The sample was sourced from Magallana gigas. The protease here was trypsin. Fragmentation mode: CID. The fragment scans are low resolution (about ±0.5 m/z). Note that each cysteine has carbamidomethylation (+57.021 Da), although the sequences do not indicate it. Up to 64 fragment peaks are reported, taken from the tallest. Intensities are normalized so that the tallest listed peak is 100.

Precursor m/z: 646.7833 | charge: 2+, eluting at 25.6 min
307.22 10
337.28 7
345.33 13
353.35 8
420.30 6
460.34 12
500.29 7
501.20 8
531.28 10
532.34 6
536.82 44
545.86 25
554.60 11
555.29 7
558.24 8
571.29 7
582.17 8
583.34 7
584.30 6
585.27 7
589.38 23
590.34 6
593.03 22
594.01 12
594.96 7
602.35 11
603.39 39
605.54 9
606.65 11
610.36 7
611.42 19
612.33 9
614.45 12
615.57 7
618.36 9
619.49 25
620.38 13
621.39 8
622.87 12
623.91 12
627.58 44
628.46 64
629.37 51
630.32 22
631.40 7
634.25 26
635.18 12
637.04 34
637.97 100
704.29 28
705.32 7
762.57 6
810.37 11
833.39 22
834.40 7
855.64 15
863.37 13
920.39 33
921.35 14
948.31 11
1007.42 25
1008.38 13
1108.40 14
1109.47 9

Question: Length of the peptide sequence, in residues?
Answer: Length: 12 residues.

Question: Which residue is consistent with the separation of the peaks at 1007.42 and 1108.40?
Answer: Taking the difference yields 100.98, in agreement with threonine (T), residue mass 101.05.

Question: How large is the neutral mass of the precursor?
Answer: Taking the proton mass 1.00728 off the m/z and then multiplying by 2 gives 1291.552 Da.

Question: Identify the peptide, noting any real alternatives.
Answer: SPTSSEDEDGIR
Conf.: 99%

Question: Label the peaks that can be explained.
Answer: y3 = 345.33, y8 = 920.39, y9 = 1007.42, y10 = 1108.40, y11++ = 603.39, b9 = 948.31, y4 or b5 = 460.34, y5 or b6 = 589.38, y6 or b7 = 704.29, y7 or b8 = 833.39, precursor-H2O++ = 637.97, y8 isotope = 921.35, y9 isotope = 1008.38, y10 isotope = 1109.47

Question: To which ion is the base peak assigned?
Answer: The peak at m/z 637.97 is assigned to precursor-H2O++, which represents the whole peptide after loss of water.

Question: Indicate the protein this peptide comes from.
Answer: Uncharacterized protein (A0A8W8LFE1), residues 220 to 231.

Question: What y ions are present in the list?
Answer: y3, y8, y9, y10 and y11.